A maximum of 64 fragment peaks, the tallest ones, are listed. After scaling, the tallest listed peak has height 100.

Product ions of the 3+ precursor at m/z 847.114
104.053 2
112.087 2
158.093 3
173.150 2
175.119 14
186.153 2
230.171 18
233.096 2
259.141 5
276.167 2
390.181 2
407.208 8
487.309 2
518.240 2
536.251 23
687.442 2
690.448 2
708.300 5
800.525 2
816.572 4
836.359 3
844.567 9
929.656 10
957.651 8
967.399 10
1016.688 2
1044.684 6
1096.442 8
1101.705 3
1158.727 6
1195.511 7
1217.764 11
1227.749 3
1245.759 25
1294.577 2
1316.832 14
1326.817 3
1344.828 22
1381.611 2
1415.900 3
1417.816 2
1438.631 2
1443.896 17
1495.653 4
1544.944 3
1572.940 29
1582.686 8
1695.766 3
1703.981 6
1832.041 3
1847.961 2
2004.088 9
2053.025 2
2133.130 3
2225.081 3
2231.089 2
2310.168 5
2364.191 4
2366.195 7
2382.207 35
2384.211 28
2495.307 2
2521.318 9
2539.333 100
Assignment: [Acetyl]-SK[TMT6plex]K[TMT6plex]ISGGSVVEMQGDEMTR (prob. 0.99)
Explained intensity: 80% | Backbone bonds with an ion: 16 of 18 | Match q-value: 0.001 | Source protein: Isocitrate dehydrogenase [NADP] cytoplasmic (IDH1, O75874) | Protein positions: 2-20 | Taxon: Homo sapiens | Order taken from the database: S1-K2, G14-D15
Labelled peaks:
104.053 2 M immonium
112.087 2 R-17 immonium
158.093 3 y1-17
173.150 2 ?
175.119 14 y1
186.153 2 ?
230.171 18 cleaved tag
233.096 2 int MT
259.141 5 y2-17
276.167 2 y2
390.181 2 y3-17
407.208 8 y3
487.309 2 b2
518.240 2 y4-18
536.251 23 y4
687.442 2 ?
690.448 2 ?
708.300 5 y6
800.525 2 ?
816.572 4 a3
836.359 3 y7
844.567 9 b3
929.656 10 a4
957.651 8 b4
967.399 10 y8
1016.688 2 a5
1044.684 6 b5
1096.442 8 y9
1101.705 3 b6
1158.727 6 b7
1195.511 7 y10
1217.764 11 a8
1227.749 3 b8-18
1245.759 25 b8
1294.577 2 y11
1316.832 14 a9
1326.817 3 b9-18
1344.828 22 b9
1381.611 2 y12
1415.900 3 a10
1417.816 2 ?
1438.631 2 y13
1443.896 17 b10
1495.653 4 y14
1544.944 3 a11
1572.940 29 b11
1582.686 8 y15
1695.766 3 y16
1703.981 6 b12
1832.041 3 b13
1847.961 2 ?
2004.088 9 b15
2053.025 2 y17
2133.130 3 b16
2225.081 3 ?
2231.089 2 ?
2310.168 5 ?
2364.191 4 ?
2366.195 7 ?
2382.207 35 ?
2384.211 28 ?
2495.307 2 ?
2521.318 9 ?
2539.333 100 precursor

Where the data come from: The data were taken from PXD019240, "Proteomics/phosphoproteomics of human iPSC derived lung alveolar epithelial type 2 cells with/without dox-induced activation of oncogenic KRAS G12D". organism=Homo sapiens. Recorded for this sample: strain: iPSC line with NKX2-1 GFP and SFTPC tdTomato reporters; material: iPSC-derived alveolar epithelial type 2 cells; genotype: doxycycline-inducible KRAS G12D in AAVS1; extract: whole proteome; tmt mix: doxycycline vs vehicle. Proteolytic enzyme: trypsin. Measurements were performed with Q Exactive HF-X as the instrument. The software merged each recognised isotope cluster into one peak at charge 1.